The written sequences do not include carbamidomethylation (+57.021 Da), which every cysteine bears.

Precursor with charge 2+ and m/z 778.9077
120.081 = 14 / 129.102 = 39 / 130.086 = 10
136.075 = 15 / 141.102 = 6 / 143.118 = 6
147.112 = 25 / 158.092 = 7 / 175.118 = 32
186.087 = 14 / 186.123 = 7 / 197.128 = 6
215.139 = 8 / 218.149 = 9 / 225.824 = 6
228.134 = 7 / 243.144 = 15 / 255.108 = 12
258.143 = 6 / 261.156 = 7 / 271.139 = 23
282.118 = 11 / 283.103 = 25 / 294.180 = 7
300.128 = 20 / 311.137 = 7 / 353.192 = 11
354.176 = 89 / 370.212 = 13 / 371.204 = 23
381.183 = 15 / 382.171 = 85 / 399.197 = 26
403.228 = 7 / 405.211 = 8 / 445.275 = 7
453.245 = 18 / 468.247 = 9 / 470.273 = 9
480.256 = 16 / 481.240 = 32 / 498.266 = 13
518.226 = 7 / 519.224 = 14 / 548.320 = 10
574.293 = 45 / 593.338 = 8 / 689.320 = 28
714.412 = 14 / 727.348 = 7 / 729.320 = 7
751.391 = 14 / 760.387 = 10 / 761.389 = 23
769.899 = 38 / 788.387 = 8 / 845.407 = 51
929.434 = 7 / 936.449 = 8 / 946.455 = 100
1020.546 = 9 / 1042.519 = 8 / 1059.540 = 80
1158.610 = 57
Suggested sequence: QGGGVVITGVDGGGNAAK - 99%
Matched intensity: 67% | Bonds covered: 12 of 17 | Neutral mass: 1555.801 Da | Residues whose order the peaks leave open: Q1-G2, N15-A16
Fragment matches:
120.081 = 14 <?> / 129.102 = 39 <y1-H2O> / 130.086 = 10 <y1-NH3>
136.075 = 15 <?> / 141.102 = 6 <?> / 143.118 = 6 <?>
147.112 = 25 <y1> / 158.092 = 7 <a2> / 175.118 = 32 <?>
186.087 = 14 <b2> / 186.123 = 7 <?> / 197.128 = 6 <internal IT-H2O>
215.139 = 8 <internal IT> / 218.149 = 9 <y2> / 225.824 = 6 <?>
228.134 = 7 <?> / 243.144 = 15 <?> / 255.108 = 12 <?>
258.143 = 6 <internal TGV> / 261.156 = 7 <?> / 271.139 = 23 <internal GGGV>
282.118 = 11 <b4-H2O> / 283.103 = 25 <b4-NH3> / 294.180 = 7 <?>
300.128 = 20 <b4> / 311.137 = 7 <?> / 353.192 = 11 <?>
354.176 = 89 <?> / 370.212 = 13 <?> / 371.204 = 23 <a5>
381.183 = 15 <b5-H2O> / 382.171 = 85 <b5-NH3> / 399.197 = 26 <b5>
403.228 = 7 <y4> / 405.211 = 8 <?> / 445.275 = 7 <?>
453.245 = 18 <?> / 468.247 = 9 <?> / 470.273 = 9 <a6>
480.256 = 16 <b6-H2O> / 481.240 = 32 <b6-NH3> / 498.266 = 13 <b6>
518.226 = 7 <?> / 519.224 = 14 <?> / 548.320 = 10 <?>
574.293 = 45 <y7> / 593.338 = 8 <b7-H2O> / 689.320 = 28 <y8>
714.412 = 14 <?> / 727.348 = 7 <?> / 729.320 = 7 <?>
751.391 = 14 <?> / 760.387 = 10 <?> / 761.389 = 23 <?>
769.899 = 38 <p-H2O^2> / 788.387 = 8 <y9> / 845.407 = 51 <y10>
929.434 = 7 <y11-NH3> / 936.449 = 8 <?> / 946.455 = 100 <y11>
1020.546 = 9 <?> / 1042.519 = 8 <y12-NH3> / 1059.540 = 80 <y12>
1158.610 = 57 <y13>

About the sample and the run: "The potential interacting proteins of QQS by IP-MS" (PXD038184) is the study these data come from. The sample was sourced from Arabidopsis thaliana. Experimental condition: material: anthers; time: flower stage 12-15; extract: immunoprecipitate. The peptides result from digestion with trypsin. The instrument in this experiment was LTQ; ions were fragmented by HCD.